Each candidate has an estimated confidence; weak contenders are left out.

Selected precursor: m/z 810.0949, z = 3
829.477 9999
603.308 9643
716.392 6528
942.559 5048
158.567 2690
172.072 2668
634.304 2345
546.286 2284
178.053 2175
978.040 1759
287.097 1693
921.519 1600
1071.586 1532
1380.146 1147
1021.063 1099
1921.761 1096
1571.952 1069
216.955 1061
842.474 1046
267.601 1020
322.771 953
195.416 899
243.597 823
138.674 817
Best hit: NGDTSNGVELGKSNILLIGPTGSGK, 90%
Elemental formula: C102H174N30O38; Theoretical neutral mass: 2427.2605 Da; Explained intensity: 68%; Bond coverage: 9 of 24; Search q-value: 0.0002; Protein: ATP-dependent Clp protease ATP-binding subunit ClpX (clpX, P0A6H3); Position in protein: 101-125; Neutral mass: 2427.263 Da; Order not fixed by the main ion series: N1-G2, S5-V8, E9-I15, P20-K25
Interpreted peaks: 546.29 -> y6, 603.31 -> y7, 716.39 -> y8, 829.48 -> y9, 942.56 -> y10, 842.47 -> y17++, 1021.06 -> y21++, 1071.59 -> y22++, 172.07 -> b2, 287.10 -> b3

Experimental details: The sample was obtained from Escherichia coli. Experimental condition: strain: chi1488 (minicell-producing); material: minicells (cell poles); extract: anti-GFP pull-down of MS2-GFP-bound RNA, on-bead tryptic digest. The proteins were cleaved with trypsin. These spectra were measured on Q Exactive Plus. Fragment peaks have been charge-reduced to 1+ wherever their charge could be determined.